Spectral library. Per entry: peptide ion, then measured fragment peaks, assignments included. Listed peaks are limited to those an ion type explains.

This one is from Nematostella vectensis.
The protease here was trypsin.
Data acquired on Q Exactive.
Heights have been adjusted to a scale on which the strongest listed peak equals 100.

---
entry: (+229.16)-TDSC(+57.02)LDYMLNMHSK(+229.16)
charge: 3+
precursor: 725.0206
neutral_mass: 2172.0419
mz_array: [104.053,110.071,133.043,136.075,228.133,230.169,269.105,331.216,376.274,446.243,463.306,533.274,582.354,600.364,693.305,731.404,806.389,845.446,921.415,958.531,1056.483,1084.478,1215.520,1442.646]
intensity_array: [32,65,5,100,6,50,5,5,36,12,72,5,15,57,26,19,10,26,92,12,5,42,18,6]
ann: ["imm. M","imm. H","imm. C(cam)","imm. Y","internal LN","cleaved tag","internal MH","b1","y1","b2","y2","b3","y3-18","y3","b4","y4","b5","y5","b6","y6","a7","b7","b8","b10"]
Confidence in the match: 0.99

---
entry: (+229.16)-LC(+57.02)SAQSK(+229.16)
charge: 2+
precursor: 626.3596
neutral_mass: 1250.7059
mz_array: [230.169,315.258,343.253,376.274,463.306,591.364,661.352,662.400,749.431,789.412,909.462]
intensity_array: [100,15,23,21,15,10,7,11,14,13,24]
ann: ["cleaved tag","a1","b1","y1","y2","y3","b4","y4","y5","b5","y6"]
Confidence in the match: 0.99

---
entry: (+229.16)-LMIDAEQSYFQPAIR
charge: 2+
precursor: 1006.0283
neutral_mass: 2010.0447
mz_array: [120.081,136.075,169.096,175.118,230.169,315.258,343.253,439.264,456.291,474.293,587.377,702.403,773.441,902.484,1030.539,1109.564,1117.571,1309.648,1424.677]
intensity_array: [23,26,10,32,100,24,45,13,17,37,11,33,8,12,8,8,8,18,8]
ann: ["imm. F","imm. Y","internal PA","y1","cleaved tag","a1","b1","y4-17","y4","b2","b3","b4","b5","b6","b7","y9","b8","y11","y12"]
Confidence in the match: 0.99

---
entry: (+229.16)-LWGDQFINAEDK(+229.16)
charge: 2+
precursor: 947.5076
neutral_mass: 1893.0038
mz_array: [120.080,159.091,230.169,315.258,343.253,376.274,491.301,501.337,529.331,586.353,620.344,691.379,701.379,805.422,829.436,918.506,976.505,1065.574,1089.591,1176.607,1193.633,1203.631,1365.677,1403.713,1518.737,1551.761]
intensity_array: [6,5,100,21,43,57,14,4,11,5,6,10,36,18,15,12,15,9,10,6,11,11,10,4,9,13]
ann: ["imm. F","imm. W","cleaved tag","a1","b1","y1","y2","a2","b2","b3","y3","y4","b4","y5","b5","y6","b6","y7","b7","y8-17","y8","b8","y10","b10","b11","y11"]
Confidence in the match: 0.99

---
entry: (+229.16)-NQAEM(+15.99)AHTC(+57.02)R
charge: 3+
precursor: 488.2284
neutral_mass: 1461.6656
mz_array: [102.055,110.071,112.087,158.092,175.118,209.102,230.169,313.644,335.148,344.211,436.195,444.275,472.270,515.312,543.307,555.243,573.254,644.291,644.352,672.348,727.328,755.388,826.422,856.370]
intensity_array: [37,100,17,10,46,9,21,9,15,24,67,12,87,11,72,32,94,11,16,70,31,18,17,13]
ann: ["imm. E","imm. H","imm. R-17","y1-17","y1","internal AH","cleaved tag","y5-18^2+","y2","b1","y3","a2","b2","a3","b3","y4-18","y4","y5","a4","b4","y6-64","b5-64","b6-64","y7-64"]
Confidence in the match: 0.99